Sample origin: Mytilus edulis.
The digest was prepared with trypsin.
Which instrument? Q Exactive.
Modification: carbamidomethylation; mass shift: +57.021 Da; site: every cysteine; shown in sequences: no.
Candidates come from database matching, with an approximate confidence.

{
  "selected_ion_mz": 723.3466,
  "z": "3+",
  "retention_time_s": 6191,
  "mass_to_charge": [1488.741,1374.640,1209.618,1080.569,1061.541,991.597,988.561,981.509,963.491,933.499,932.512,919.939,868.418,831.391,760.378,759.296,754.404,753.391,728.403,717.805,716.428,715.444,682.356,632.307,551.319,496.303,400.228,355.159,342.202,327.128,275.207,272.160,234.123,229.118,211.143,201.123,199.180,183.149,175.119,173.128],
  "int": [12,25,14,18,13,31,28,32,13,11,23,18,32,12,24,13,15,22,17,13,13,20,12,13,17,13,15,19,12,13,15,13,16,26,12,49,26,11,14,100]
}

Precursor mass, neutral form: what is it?
2167.018 Da. Working: subtract the proton mass 1.00728 from the m/z, then multiply by 3.

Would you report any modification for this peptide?
Yes, the peptide carries oxidation on M7.

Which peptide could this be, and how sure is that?
SLEPEQM(+15.99)QEVLDAMFEKK - 99%

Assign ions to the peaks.
y2 = 275.207, y4 = 551.319, y5 = 682.356, y6 = 753.391, y7 = 868.418, y8 = 981.509, y9 = 1080.569, y10 = 1209.618, y15^2 = 919.939, b2 = 201.123, y8-H2O = 963.491, a2 = 173.128, internal EV = 229.118, internal EVL = 342.202, internal PEQ = 355.159, internal PEQM(+15.99)QE = 759.296

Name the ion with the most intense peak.
m/z 173.128 is identified as a2, representing the first 2 residues (SL), charge 1+, minus CO.

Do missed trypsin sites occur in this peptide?
The enzyme failed to cut after K17, giving a count of 1.

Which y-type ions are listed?
y2, y4, y5, y6, y7, y8, y9, y10 and y15.

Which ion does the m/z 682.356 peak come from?
The identity of the m/z 682.356 peak is y5: the last 5 residues (MFEKK), charge 1+.